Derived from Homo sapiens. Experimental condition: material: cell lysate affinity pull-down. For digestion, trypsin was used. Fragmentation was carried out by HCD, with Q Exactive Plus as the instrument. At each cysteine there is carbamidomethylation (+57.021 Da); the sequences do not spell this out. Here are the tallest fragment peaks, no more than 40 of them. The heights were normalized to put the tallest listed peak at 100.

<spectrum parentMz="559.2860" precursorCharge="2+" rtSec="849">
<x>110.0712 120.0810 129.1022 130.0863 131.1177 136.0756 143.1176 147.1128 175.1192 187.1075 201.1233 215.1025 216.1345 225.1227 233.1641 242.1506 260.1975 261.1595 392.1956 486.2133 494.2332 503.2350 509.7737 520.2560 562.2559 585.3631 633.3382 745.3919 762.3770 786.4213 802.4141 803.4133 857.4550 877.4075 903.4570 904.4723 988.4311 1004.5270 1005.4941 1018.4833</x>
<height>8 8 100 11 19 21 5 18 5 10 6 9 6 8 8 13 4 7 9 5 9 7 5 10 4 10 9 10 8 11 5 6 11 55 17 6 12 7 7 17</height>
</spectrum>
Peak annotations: 147.1128 -> y1; 260.1975 -> y2; 585.3631 -> y5; 745.3919 -> y6; 903.4570 -> y8; 1018.4833 -> y9; 215.1025 -> b2; 129.1022 -> y1-H2O; 130.0863 -> y1-NH3; 187.1075 -> a2
Likeliest peptide: VDGTCPEVIK (confidence 0.90)
Calculated mass: 1116.5485 Da; Precursor mass error: +8.0 ppm; Intensity explained: 40%; Backbone bonds with an ion: 6 of 9; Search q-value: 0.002